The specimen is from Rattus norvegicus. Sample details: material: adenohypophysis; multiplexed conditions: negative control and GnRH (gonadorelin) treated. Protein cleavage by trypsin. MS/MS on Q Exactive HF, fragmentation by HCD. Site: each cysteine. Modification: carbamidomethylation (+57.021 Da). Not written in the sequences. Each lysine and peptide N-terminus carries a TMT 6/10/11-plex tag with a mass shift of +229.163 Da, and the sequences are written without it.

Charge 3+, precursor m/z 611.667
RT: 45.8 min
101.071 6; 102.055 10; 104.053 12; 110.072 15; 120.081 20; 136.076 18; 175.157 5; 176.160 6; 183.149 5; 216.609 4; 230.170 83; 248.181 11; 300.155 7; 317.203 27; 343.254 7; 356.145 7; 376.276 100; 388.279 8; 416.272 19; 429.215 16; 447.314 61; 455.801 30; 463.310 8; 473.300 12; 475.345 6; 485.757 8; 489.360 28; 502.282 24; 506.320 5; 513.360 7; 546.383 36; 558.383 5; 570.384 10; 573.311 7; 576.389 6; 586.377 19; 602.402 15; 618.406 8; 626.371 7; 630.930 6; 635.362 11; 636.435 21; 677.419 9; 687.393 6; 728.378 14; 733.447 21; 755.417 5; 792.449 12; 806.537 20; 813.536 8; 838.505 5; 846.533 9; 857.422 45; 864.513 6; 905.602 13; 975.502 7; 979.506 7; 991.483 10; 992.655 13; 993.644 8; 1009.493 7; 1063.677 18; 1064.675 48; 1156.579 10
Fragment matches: {"376.276": "y1", "447.314": "y2", "546.383": "y3", "677.419": "y4", "792.449": "y5", "502.282": "b3", "728.378": "b5", "857.422": "b6", "1156.579": "b9", "300.155": "int LAD", "356.145": "int PEE", "102.055": "E immonium", "104.053": "M immonium", "230.170": "intact tag"}
Leading candidate: NASPEELADMVAK 0.99
Modified residues: only the fixed ones
Elemental formula: C73[13C]8H135N17[15N]2O26S
Calculated monoisotopic mass: 1831.9755 Da
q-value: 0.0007
Source protein: Vitamin D-binding protein (Gc, P04276)
Protein positions: 432-444
Termini: one end was not made by the enzyme